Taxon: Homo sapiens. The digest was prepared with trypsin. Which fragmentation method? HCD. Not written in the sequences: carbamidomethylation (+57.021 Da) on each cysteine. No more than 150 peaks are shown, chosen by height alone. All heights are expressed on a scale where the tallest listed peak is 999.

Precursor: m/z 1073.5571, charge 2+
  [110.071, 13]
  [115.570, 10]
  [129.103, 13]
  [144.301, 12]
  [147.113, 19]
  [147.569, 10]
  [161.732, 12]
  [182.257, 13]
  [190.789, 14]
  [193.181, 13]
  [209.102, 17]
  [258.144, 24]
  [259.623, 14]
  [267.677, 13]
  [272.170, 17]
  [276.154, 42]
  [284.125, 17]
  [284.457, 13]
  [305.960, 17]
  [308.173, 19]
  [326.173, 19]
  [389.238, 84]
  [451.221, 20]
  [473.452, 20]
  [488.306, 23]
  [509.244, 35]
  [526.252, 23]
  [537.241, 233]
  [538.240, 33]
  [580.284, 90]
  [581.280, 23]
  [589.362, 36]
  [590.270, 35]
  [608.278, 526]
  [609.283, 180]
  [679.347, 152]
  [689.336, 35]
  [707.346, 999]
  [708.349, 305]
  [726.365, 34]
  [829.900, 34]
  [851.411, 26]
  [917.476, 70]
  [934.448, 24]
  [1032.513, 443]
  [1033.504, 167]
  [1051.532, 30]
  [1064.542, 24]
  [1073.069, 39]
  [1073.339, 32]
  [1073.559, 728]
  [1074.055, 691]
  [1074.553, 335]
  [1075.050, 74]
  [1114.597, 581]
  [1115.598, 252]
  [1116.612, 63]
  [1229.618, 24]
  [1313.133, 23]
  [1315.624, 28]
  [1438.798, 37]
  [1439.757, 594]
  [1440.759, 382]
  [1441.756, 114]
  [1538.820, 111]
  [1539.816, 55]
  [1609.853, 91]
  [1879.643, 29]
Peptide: AVGGDHAVPLDPGQ(deam)LETVLEK (secure)
Calculated mass: 2145.0954 Da
Matched intensity: 69%
Bond coverage: 11 of 20
Taxon: Homo sapiens
Precursor neutral mass: 2145.100 Da
Identified fragments:
imm(H): 110.071
y(1)-18: 129.103
y(1): 147.113
internal-HA: 209.102
y(2)-18: 258.144
y(2): 276.154
internal-PGQ(deam): 284.125
internal-HAV: 308.173
y(3): 389.238
y(4): 488.306
a(6): 509.244
internal-PGQ(deam)LE: 526.252
b(6): 537.241
b(6) 13C: 538.240
a(7): 580.284
y(5): 589.362
b(7)-18: 590.270
b(7): 608.278
internal-PLDPGQ(deam): 609.283
a(8): 679.347
b(8)-18: 689.336
b(8): 707.346
b(8) 13C: 708.349
b(17)(2+): 829.900
b(10): 917.476
b(11): 1032.513
precursor-18(2+): 1064.542
y(10): 1114.597
y(10) 13C: 1115.598
y(11): 1229.618
b(14): 1315.624
y(13): 1439.757
y(13) 13C: 1440.759
y(13) 13C2: 1441.756
y(14): 1538.820
y(14) 13C: 1539.816
y(15): 1609.853